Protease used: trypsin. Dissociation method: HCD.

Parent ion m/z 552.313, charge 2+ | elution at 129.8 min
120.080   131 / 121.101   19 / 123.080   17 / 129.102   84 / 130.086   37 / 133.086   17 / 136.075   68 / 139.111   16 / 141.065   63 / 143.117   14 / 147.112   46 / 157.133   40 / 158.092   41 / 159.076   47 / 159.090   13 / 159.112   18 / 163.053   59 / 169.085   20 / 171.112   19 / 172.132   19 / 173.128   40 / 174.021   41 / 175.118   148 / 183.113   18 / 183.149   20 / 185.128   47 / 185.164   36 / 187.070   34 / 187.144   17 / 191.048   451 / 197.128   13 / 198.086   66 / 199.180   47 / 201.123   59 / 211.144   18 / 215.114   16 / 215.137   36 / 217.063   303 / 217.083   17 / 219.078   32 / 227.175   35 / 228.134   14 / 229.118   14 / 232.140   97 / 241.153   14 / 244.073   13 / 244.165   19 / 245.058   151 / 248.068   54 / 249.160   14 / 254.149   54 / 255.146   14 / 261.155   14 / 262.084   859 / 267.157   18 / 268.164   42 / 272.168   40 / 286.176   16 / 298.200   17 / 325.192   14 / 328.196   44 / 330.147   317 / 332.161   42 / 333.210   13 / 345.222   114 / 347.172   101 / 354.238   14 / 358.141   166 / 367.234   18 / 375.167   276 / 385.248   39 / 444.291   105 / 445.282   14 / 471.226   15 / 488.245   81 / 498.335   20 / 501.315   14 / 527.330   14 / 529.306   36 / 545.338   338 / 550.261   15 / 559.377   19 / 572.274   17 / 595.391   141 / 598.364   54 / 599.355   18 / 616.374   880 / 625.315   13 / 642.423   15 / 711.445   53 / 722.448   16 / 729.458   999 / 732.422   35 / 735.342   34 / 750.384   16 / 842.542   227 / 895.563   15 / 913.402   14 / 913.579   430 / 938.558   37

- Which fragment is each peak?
  175.118 y(1)
232.140 y(2)
345.222 y(3)
444.291 y(4)
545.338 y(5)
616.374 y(6)
729.458 y(7)
842.542 y(8)
913.579 y(9)
191.048 b(1)
262.084 b(2)
375.167 b(3)
158.092 y(1)-NH3
215.114 y(2)-NH3
328.196 y(3)-NH3
527.330 y(5)-H2O
598.364 y(6)-H2O
711.445 y(7)-H2O
895.563 y(9)-H2O
198.086 b(2)-CH4SO
244.073 b(2)-H2O
163.053 a(1)
347.172 a(3)
143.117 LG-CO internal
157.133 AL-CO internal
171.112 LG internal
173.128 TV-CO internal
183.113 TV-H2O internal
185.128 AL internal
199.180 LL-CO internal
201.123 TV internal
227.175 LL internal
268.164 LAT-H2O internal
286.176 LAT internal

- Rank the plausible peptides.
  [+43.0058]-M[+15.9949]ALLATVLGR, firm

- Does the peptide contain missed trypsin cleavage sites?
  Zero missed sites.

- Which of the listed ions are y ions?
  y1, y2, y3, y4, y5, y6, y7, y8 and y9.